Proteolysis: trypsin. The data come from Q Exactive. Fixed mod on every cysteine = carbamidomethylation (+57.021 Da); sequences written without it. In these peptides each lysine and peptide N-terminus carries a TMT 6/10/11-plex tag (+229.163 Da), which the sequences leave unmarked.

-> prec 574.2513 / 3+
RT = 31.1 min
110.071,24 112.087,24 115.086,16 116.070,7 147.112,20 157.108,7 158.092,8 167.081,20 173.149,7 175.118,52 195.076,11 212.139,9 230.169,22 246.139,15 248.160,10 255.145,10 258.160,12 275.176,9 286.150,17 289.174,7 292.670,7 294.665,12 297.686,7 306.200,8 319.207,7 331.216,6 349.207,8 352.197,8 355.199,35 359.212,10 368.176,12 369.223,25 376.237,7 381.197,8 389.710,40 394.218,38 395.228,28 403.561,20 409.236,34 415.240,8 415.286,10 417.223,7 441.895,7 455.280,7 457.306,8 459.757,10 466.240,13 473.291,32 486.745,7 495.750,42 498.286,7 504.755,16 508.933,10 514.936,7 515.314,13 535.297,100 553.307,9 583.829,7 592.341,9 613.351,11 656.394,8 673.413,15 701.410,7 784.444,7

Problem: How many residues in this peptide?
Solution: Length: 12 residues.

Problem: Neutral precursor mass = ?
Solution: Computed: 1719.732 Da. Method: (m/z − 1.00728) × 3.

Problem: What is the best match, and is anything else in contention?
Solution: ARHDS[Phospho]PDPS[Phospho]PPR
P(correct): 99%

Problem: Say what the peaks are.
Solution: 110.07 -> imm(H), 112.09 -> imm(R-NH3), 157.11 -> y1-H2O+, 158.09 -> y1-NH3+, 175.12 -> y1+, 230.17 -> tag ion, 255.15 -> y2-NH3+, 289.17 -> b3-NH3++, 297.69 -> b3++, 352.20 -> y3-NH3+, 355.20 -> b4++, 369.22 -> y3+, 389.71 -> b5-H3PO4++, 457.31 -> b2+, 495.75 -> b7-H3PO4++, 535.30 -> y5-H3PO4+